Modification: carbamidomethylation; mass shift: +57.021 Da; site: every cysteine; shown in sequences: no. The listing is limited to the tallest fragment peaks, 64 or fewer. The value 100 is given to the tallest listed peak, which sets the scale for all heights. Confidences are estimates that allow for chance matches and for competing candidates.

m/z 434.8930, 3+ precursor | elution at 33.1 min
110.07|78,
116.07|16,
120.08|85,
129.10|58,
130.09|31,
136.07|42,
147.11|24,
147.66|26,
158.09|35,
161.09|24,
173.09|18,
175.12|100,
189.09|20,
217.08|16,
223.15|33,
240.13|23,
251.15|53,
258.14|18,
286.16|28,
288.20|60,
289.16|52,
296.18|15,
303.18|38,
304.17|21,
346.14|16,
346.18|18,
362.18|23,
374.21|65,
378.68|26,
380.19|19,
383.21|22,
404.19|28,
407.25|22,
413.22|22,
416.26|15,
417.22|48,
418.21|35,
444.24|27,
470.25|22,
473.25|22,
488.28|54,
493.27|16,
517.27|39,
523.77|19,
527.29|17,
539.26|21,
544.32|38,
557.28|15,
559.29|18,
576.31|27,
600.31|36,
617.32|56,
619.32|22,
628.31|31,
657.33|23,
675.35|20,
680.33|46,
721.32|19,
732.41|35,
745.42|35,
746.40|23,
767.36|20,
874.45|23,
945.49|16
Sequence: NAATAEKEAELR
Posterior probability: 0.99
Mods: none
Chemical formula: C53H91N17O21
Monoisotopic mass: 1301.6575 Da
Precursor mass error: -0.3 ppm
Cleavages seen: 9 of 11
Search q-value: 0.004
Source protein: Conserved alanine and arginine rich protein (Rv2731, I6XF60)
Residues: 311-322
Taxon: Mycobacterium tuberculosis
Neutral mass: 1301.657 Da
What each peak is: 175.12 -> y1 | 288.20 -> y2 | 488.28 -> y4 | 617.32 -> y5 | 745.42 -> y6 | 874.45 -> y7 | 945.49 -> y8 | 473.25 -> y8++ | 523.77 -> y9++ | 559.29 -> y10++ | 158.09 -> a2

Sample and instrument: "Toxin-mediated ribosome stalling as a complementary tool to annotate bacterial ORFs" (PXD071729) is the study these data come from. Organism(s): Mycobacterium tuberculosis H37Rv. Proteins were digested with trypsin. Spectra from Orbitrap Eclipse.